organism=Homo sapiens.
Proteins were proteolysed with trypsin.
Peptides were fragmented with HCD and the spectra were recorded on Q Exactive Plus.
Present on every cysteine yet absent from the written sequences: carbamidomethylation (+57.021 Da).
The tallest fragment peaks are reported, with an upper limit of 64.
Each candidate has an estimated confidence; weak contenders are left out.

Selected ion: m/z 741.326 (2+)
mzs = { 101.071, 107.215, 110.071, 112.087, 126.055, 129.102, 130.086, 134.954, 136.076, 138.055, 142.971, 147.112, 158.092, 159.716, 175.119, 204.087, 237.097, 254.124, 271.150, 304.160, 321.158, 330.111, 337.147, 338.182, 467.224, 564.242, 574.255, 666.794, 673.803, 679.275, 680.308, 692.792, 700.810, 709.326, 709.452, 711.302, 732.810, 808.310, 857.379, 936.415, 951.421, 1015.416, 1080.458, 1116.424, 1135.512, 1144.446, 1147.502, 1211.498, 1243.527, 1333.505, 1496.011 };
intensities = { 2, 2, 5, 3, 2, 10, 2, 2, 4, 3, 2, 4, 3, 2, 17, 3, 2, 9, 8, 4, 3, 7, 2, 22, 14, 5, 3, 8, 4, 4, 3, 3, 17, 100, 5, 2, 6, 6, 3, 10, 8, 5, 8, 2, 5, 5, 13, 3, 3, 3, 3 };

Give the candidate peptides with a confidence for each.
NRPM(ox)QQEDEYR
Estimated probability: 99%

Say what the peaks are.
- 175.119: y1
- 338.182: y2
- 467.224: y3
- 1211.498: y9
- 271.150: b2
- 1015.416: b8
- 158.092: y1-NH3
- 321.158: y2-NH3
- 564.242: y4-H2O
- 1147.502: y9-CH4SO
- 254.124: b2-NH3
- 951.421: b8-CH4SO
- 1243.527: b10-CH4SO
- 709.326: precursor-CH4SO^2
- 732.810: precursor-NH3^2
- 101.071: imm Q
- 112.087: imm R-NH3
- 136.076: imm Y

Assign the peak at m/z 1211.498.
Peak at m/z 1211.498, assigned y9: the last 9 residues (PMQQEDEYR), charge 1+.

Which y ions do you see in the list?
y1, y2, y3 and y9.

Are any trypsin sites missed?
None present.